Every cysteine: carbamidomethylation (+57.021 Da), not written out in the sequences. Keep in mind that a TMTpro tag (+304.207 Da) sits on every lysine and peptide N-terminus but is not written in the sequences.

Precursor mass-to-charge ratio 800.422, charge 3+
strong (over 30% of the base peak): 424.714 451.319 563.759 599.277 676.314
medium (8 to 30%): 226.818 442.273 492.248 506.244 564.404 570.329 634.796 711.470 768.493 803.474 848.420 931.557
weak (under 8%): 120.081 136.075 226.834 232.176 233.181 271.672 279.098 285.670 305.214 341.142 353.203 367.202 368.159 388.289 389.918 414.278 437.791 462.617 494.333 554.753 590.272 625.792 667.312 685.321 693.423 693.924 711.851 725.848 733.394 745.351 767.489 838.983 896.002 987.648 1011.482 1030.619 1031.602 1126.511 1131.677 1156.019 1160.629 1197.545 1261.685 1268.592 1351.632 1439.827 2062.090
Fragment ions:
* 451.319 = y(1)
* 564.404 = y(2)
* 711.470 = y(3)
* 768.493 = y(4)
* 931.557 = y(5)
* 1030.619 = y(6)
* 1131.677 = y(7)
* 442.273 = b(1)
* 570.329 = b(2)
* 285.670 = b(2)++
* 733.394 = b(3)
* 367.202 = b(3)++
* 848.420 = b(4)
* 424.714 = b(4)++
* 1011.482 = b(5)
* 506.244 = b(5)++
* 1126.511 = b(6)
* 563.759 = b(6)++
* 1197.545 = b(7)
* 599.277 = b(7)++
* 1268.592 = b(8)
* 634.796 = b(8)++
* 685.321 = b(9)++
* 554.753 = b(6)-H2O++
* 590.272 = b(7)-H2O++
* 625.792 = b(8)-H2O++
* 1351.632 = b(9)-H2O
* 676.314 = b(9)-H2O++
* 725.848 = b(10)-H2O++
* 414.278 = a(1)
* 279.098 = internal YD
* 368.159 = internal YGF
* 120.081 = immonium F
* 136.075 = immonium Y
* 305.214 = tag ion
Ranked matches:
- HQYDYDAATVYGFLK	firm, 99%
Modifications: only the fixed ones
Formula: C100[13C]14H165N21[15N]4O31
Calculated monoisotopic mass: 2398.2454 Da
Bonds covered: 14 of 14
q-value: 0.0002
Observed mass: 2398.244 Da
Order not fixed by the main ion series: none

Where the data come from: Proteins were cut into peptides with trypsin. Instrument for these spectra: Orbitrap Fusion Lumos.